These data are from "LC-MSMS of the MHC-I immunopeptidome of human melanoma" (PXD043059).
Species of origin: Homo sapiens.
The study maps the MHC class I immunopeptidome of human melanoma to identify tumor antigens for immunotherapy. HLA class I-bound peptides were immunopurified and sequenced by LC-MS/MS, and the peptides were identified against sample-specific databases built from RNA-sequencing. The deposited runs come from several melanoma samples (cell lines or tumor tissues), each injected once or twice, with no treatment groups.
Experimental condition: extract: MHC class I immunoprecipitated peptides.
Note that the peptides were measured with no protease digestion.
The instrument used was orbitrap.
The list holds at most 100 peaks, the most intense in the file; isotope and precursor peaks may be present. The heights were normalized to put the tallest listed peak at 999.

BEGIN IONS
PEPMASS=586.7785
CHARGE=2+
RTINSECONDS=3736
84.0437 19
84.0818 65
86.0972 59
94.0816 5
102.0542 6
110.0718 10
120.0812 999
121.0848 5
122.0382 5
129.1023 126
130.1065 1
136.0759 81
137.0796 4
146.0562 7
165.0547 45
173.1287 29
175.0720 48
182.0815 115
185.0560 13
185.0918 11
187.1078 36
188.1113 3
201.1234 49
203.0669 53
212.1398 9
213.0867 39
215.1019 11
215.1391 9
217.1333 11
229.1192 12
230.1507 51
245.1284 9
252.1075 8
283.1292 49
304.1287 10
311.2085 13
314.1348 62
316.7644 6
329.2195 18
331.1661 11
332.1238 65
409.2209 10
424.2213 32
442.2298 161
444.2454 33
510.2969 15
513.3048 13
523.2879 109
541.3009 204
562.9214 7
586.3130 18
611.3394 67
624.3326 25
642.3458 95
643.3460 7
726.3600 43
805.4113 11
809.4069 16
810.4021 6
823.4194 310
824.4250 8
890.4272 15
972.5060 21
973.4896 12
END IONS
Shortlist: {"DSFPDTKVTY": "99%"}
From protein: Synemin (SYNM, O15061)
Neutral mass: 1171.542 Da
Annotated peaks:
F immonium 120.0812
y7 823.4194
internal PDTKV 541.3009
internal PDTK 442.2298
y1 182.0815
internal PDTKVT 642.3458
Y immonium 136.0759
y5 611.3394
K-NH3 immonium 84.0818
b3-H2O 332.1238
internal PDT 314.1348
b2 203.0669
internal TK 230.1507
internal VT 201.1234
y2 283.1292
a2 175.0720
y6 726.3600
internal PD 213.0867
internal DTKV 444.2454
internal VT-CO 173.1287
internal TKV 329.2195
b8 890.4272
y4 510.2969
b2-H2O 185.0560
internal TKV-H2O 311.2085
internal PD-CO 185.0918
internal FP-CO 217.1333
y7-H2O 805.4113
internal FP 245.1284
internal TK-H2O 212.1398
y7+i 824.4250
internal PDTKVT+i 643.3460
F immonium+i 121.0848
Y immonium+i 137.0796